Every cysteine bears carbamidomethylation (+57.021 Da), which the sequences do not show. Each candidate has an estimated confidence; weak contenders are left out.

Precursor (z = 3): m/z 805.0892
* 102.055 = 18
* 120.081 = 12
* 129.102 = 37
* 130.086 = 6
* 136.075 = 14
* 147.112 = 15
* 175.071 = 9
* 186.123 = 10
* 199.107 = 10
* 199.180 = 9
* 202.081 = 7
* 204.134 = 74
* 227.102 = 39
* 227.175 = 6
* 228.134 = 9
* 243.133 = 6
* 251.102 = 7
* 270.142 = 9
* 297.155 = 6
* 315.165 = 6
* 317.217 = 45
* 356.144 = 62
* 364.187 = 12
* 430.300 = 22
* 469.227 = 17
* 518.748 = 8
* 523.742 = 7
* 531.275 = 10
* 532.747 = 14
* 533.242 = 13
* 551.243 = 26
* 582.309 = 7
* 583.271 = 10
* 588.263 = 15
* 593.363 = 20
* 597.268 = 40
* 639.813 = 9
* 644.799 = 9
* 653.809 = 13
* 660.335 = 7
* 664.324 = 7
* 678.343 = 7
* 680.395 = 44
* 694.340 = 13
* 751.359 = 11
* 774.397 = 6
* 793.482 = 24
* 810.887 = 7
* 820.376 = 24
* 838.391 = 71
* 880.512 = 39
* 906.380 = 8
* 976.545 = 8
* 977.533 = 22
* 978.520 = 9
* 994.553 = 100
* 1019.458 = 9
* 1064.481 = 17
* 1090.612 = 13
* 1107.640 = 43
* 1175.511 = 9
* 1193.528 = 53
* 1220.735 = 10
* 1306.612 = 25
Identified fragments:
147.112	y1+ +K
204.134	y2+ +G
317.217	y3+ +L
430.300	y4+ +L
593.363	y5+ +Y
680.395	y6+ +S
793.482	y7+ +L
880.512	y8+ +S
994.553	y9+ +N
1107.640	y10+ +L
175.071	b2+ +SS
531.275	b5+ +IKD
694.340	b6+ +Y
751.359	b7+ +G
838.391	b8+ +S
1064.481	b10+ +PE
532.747	b10++
1193.528	b11+ +E
597.268	b11++
1306.612	b12+ +L
653.809	b12++
810.887	b15++ +LNS
129.102	y1-H2O+
130.086	y1-NH3+
186.123	y2-H2O+
976.545	y9-H2O+
977.533	y9-NH3+
1090.612	y10-NH3+
270.142	b3-H2O+
820.376	b8-H2O+
523.742	b10-H2O++
1175.511	b11-H2O+
588.263	b11-H2O++
644.799	b12-H2O++
199.107	internal PE-CO
199.180	internal LL-CO
202.081	internal NS
227.102	internal PE
227.175	internal LL
228.134	internal LN
243.133	internal EL
251.102	internal SY
297.155	internal LNS-H2O
315.165	internal LNS
356.144	internal PEE
364.187	internal LSY
469.227	internal PEEL
582.309	internal PEELL
102.055	Imm-E
136.075	Imm-Y
Match: SSIKDYGSPEELLNSLSYLLGK
Probability: 99%
Could also be: none
Mods: none; Calculated mass: 2412.2424 Da; Precursor error: +1.4 ppm; Explained intensity: 89%; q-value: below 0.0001; Protein match: 23 kDa subunit of oxygen evolving system of photosystem II (AXG93_3817s1310, A0A176W0G6); Order taken from the database: I3-D5, P9-E10

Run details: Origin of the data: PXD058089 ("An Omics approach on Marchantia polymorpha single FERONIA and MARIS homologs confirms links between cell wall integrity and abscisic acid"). The sample comes from Marchantia polymorpha. The sample: run type: fraction series; material: thallus with rhizoids; pooled conditions: Tak-1, Tak-2, Mpfer-1, Mpmri-1; extract: strong cation exchange fractionation; fraction: SCX fraction 8. Digestion of the proteins employed trypsin. Instrument used: Q Exactive Plus. Fragmentation used: HCD.